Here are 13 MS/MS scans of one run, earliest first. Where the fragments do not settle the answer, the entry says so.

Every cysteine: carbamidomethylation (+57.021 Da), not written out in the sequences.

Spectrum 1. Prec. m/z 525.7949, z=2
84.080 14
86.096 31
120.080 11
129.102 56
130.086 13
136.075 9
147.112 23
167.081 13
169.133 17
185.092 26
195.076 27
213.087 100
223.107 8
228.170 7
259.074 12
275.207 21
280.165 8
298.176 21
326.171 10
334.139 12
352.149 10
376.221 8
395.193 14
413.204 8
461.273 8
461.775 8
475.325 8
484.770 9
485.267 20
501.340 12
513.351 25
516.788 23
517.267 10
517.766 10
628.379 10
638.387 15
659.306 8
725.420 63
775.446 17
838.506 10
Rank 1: [+26.0157]-EGISYTVKK
Posterior probability: 75%
Fragment matches:
b2: 213.09
y6: 725.42
y1-H2O: 129.10
imm(L/I): 86.10
b2-H2O: 195.08
a2: 185.09
prec-H2O++: 516.79
y1: 147.11
a3: 298.18
y2: 275.21
y5: 638.39
b4-H2O: 395.19
imm(K-NH3): 84.08
y1-NH3: 130.09
int SYT-H2O: 334.14
b3: 326.17
y7: 838.51
int SYT: 352.15
imm(Y): 136.08
b4: 413.20
y4: 475.33
b6-H2O: 659.31
int VK: 228.17

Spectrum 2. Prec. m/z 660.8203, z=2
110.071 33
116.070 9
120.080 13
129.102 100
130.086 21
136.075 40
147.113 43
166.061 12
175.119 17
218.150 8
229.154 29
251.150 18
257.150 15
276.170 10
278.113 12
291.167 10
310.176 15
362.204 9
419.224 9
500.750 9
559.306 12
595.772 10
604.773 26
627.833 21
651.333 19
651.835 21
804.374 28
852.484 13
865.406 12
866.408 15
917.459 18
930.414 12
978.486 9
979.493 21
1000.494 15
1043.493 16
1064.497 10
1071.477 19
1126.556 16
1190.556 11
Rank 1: IE[+14.0157]M[+15.9949]IDQDEVAK
Posterior probability: 90%
Fragment matches:
y1-H2O: 129.10
y1: 147.11
a2: 229.15
y7: 804.37
y1-NH3: 130.09
y8: 917.46
y9-CH4SO: 1000.49
b2: 257.15
y10-NH3++: 595.77
y9: 1064.50
y2: 218.15

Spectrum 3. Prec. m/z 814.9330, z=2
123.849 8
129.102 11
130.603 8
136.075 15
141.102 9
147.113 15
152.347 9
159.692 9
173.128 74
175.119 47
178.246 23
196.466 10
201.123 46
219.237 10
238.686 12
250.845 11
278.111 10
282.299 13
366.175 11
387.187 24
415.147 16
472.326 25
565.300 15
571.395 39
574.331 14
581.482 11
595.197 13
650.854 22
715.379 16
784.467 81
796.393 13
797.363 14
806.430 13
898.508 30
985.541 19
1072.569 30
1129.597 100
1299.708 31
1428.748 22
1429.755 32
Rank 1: TVEGLGSSNPIE[+14.0157]NK[+14.0157]R
Posterior probability: 85%
Fragment matches:
y10: 1129.60
y6: 784.47
a2: 173.13
y1: 175.12
b2: 201.12
y13 isotope: 1429.76
y12: 1299.71
y7: 898.51
y9: 1072.57
b4: 387.19
y13: 1428.75
y8: 985.54
y10++: 565.30
y4: 574.33

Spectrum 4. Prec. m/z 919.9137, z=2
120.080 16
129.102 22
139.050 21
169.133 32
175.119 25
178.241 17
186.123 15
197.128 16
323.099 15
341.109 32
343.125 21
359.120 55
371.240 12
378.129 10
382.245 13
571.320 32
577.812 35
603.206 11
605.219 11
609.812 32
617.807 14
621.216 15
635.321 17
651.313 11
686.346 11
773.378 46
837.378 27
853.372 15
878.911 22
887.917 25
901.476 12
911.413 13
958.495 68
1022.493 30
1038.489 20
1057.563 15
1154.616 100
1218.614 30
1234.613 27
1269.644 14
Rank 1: [+42.0106]-GGSDFDPVGKSDAEIM[+15.9949]R
Posterior probability: 35%
Fragment matches:
y11-CH4SO: 1154.62
y9-CH4SO: 958.50
b4: 359.12
y7-CH4SO: 773.38
y11-CH4SO++: 577.81
b4-H2O: 341.11
y5-CH4SO: 571.32
y11++: 609.81
y11: 1218.61
y9: 1022.49
y7: 837.38
prec-CH4SO++: 887.92
y1: 175.12
b2-H2O: 139.05
y5: 635.32
imm(F): 120.08
y10-CH4SO: 1057.56
b6: 621.22
y12-CH4SO: 1269.64
int PVGK: 382.25
y3-CH4SO: 371.24
y8-CH4SO: 901.48
b6-H2O: 603.21
y6-CH4SO: 686.35
int DFD: 378.13

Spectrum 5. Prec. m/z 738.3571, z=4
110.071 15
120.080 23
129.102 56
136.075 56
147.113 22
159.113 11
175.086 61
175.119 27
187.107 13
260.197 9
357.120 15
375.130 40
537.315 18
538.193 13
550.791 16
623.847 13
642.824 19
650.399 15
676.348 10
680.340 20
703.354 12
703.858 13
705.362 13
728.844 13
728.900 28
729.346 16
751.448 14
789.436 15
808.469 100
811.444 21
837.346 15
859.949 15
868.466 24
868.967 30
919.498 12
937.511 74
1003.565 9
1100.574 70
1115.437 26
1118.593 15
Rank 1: YPQM[+15.9949]ATEYDVN[+0.9840]GSYENEKIKELALK
Posterior probability: 65%
Next best: YPQM[+15.9949]ATEYDVNGSYENEKIKELALK via the M+1 peak (confidence 10%)
Either deamidation, or the instrument picked a heavier isotope.
Fragment matches (top candidate):
y1-H2O: 129.10
imm(Y): 136.08
b9: 1115.44
y1: 147.11
y14++: 811.44
b7: 837.35
y15-H2O++: 859.95
y18+++: 705.36
y2: 260.20

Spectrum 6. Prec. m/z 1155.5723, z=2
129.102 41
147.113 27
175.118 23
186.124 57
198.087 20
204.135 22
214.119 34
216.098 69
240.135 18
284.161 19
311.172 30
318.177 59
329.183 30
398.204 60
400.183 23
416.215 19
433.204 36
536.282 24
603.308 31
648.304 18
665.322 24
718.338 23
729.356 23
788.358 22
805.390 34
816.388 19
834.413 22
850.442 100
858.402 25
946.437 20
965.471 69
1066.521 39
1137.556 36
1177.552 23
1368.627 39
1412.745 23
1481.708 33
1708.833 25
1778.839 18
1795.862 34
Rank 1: NTLSVSGGLLM[+15.9949]QT[+27.9949]NGKEFANGK
Posterior probability: 85%
Fragment matches:
y8: 850.44
b2: 216.10
b4-H2O: 398.20
y3: 318.18
y2-H2O: 186.12
y1-H2O: 129.10
y12: 1368.63
y17: 1795.86
y13: 1481.71
b3: 329.18
b3-H2O: 311.17
y1: 147.11
y16: 1708.83
y5: 536.28
y6: 665.32
y2: 204.14
b2-H2O: 198.09
b4: 416.22
y17-NH3: 1778.84
y6-NH3: 648.30

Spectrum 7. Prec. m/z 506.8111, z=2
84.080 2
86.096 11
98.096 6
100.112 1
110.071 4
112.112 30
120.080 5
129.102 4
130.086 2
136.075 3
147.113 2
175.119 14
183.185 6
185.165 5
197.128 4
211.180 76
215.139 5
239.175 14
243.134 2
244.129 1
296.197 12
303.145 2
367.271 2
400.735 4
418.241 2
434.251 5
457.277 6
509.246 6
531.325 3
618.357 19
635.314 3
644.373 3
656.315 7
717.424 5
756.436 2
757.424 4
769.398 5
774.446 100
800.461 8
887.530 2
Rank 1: [+26.0157]-VIGVSLKDR
Posterior probability: 65%
Fragment matches:
y7: 774.45
a2: 211.18
y5: 618.36
b2: 239.18
y1: 175.12
b3: 296.20
imm(L/I): 86.10
a1: 98.10
y6: 717.42
y7-NH3: 757.42
y4: 531.33
y7-H2O: 756.44
y3: 418.24
imm(K-NH3): 84.08
y8: 887.53
int KD: 244.13

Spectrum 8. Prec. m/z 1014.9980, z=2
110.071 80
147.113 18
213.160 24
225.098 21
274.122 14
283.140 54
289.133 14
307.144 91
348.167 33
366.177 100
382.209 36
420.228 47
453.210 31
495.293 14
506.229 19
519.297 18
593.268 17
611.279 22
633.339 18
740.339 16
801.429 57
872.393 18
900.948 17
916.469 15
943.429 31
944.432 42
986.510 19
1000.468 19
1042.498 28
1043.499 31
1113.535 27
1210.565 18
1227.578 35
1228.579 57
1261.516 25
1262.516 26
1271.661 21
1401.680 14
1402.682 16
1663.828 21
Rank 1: DLHSGTFGGAVAN[+0.9840]PANVLCK
Posterior probability: 95%
Next best: DLHSGTFGGAVANPANVLCK via the M+1 peak (confidence 5%)
Either deamidation, or the instrument picked a heavier isotope.
Fragment matches (top candidate):
b3: 366.18
y2: 307.14
imm(H): 110.07
y7: 801.43
int PAN: 283.14
y3: 420.23
int PANV: 382.21
b3-H2O: 348.17
b11 isotope: 1043.50
b10: 943.43
b4: 453.21
b11: 1042.50
b12: 1113.54
int VL: 213.16
b6: 611.28
y17: 1663.83
int HS: 225.10
y4: 519.30
b9: 872.39
y1: 147.11
b13-H2O: 1210.57
y5: 633.34
b6-H2O: 593.27
y18++: 900.95
y14-NH3 isotope: 1402.68
b7-H2O: 740.34
y8: 916.47
y14-NH3: 1401.68
int LC: 274.12
int PANVL: 495.29
y2-H2O: 289.13

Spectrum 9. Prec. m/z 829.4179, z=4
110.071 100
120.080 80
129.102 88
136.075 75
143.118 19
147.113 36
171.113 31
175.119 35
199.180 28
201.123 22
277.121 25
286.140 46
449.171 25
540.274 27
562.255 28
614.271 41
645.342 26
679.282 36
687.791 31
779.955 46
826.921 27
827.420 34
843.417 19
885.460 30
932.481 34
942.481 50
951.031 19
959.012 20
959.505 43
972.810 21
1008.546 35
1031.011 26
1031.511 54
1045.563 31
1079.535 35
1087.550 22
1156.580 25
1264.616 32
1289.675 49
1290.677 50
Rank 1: IGDLM[+31.9898]IITDHINFFPEHPLHGPNFPTGPR
Posterior probability: 40%
Fragment matches:
imm(H): 110.07
imm(F): 120.08
y18++ isotope: 1031.51
y9: 942.48
y12 isotope: 1290.68
y12: 1289.68
b3: 286.14
y10: 1079.54
y1: 175.12
y15++ isotope: 827.42
b2: 171.11
y8: 885.46
b5: 562.26
y10++: 540.27
y15++: 826.92
y18++: 1031.01
y12++: 645.34
int GDLM[+31.9898]: 449.17
int LM[+31.9898]: 277.12
y19++: 1087.55
y25+++: 972.81
a2: 143.12

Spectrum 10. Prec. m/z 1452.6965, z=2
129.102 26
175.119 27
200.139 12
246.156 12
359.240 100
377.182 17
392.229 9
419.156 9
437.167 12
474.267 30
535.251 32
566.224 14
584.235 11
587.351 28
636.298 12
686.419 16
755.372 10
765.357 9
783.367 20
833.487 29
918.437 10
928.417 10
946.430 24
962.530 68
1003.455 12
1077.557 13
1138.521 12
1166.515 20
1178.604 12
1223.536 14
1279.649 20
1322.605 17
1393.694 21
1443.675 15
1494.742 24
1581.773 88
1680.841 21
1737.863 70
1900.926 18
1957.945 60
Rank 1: AKGYDTFYGYGVSTNTTDEFVIDLAR via the M+1 peak
Posterior probability: 99%
Fragment matches:
y3: 359.24
y14: 1581.77
y16: 1737.86
y8: 962.53
y18: 1957.95
b5: 535.25
y4: 474.27
y7: 833.49
y5: 587.35
y1: 175.12
b8: 946.43
y13: 1494.74
y12: 1393.69
y15: 1680.84
b10: 1166.52
y11: 1279.65
b7: 783.37
y17: 1900.93
int GYGV: 377.18
b12: 1322.61
y6: 686.42
prec-NH3++: 1443.68
b11: 1223.54
y9: 1077.56
y10: 1178.60
int GYDT: 437.17
b9: 1003.46
b6: 636.30
a10: 1138.52
y2: 246.16
b2: 200.14
a7: 755.37
b8-H2O: 928.42
a8: 918.44
b7-H2O: 765.36

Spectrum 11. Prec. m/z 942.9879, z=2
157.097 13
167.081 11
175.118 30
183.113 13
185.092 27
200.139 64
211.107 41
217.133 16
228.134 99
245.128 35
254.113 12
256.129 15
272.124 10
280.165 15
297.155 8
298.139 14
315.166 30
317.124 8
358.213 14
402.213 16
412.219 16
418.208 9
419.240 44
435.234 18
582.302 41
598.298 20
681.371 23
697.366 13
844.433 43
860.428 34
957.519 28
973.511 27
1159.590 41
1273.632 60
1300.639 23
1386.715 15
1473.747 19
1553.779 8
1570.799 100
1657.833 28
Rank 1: NLTPSLN[+0.9840]WLYVYPFR via the M+1 peak
Posterior probability: 90%
Fragment matches:
b2: 228.13
a2: 200.14
y3: 419.24
y6: 844.43
y4: 582.30
b2-NH3: 211.11
y1: 175.12
y7: 957.52
y5: 681.37
y3-NH3: 402.21

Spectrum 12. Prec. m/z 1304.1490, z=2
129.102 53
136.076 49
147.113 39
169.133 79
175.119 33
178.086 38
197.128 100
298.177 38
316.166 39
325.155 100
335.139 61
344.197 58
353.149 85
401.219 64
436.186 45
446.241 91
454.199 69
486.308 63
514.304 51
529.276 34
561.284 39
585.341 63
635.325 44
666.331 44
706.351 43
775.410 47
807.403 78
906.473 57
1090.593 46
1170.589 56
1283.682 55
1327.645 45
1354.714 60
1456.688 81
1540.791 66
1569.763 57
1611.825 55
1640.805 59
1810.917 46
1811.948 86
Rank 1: GTSTYDGISIAWAIVEYLHEQPR via the M+1 peak
Posterior probability: 90%
Fragment matches:
y15: 1811.95
y12: 1540.79
y11: 1354.71
y15++: 906.47
y9: 1170.59
y10: 1283.68
y13: 1611.83
imm(Y): 136.08
y5: 666.33
y4: 529.28
y1: 175.12

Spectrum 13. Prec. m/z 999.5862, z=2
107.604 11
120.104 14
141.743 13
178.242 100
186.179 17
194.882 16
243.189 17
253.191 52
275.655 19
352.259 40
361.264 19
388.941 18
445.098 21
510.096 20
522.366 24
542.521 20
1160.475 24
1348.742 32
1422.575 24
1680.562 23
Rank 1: [+26.0157]-LLVVAQYIEDVKELLAR
Posterior probability: 35%
Fragment matches:
b2: 253.19
b3: 352.26
y11: 1348.74
b5: 522.37

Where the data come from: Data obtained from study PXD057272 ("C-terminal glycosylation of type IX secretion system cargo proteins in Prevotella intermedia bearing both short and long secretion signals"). Sampled organism(s): Prevotella intermedia ATCC 25611 = DSM 20706. Sample conditions: strain: ATCC 25611; medium: brain-heart infusion and tryptic soy broth with hemin, vitamin K and cysteine; time: 24 h growth. The proteins had been digested by trypsin. The instrument used was Orbitrap Fusion Lumos.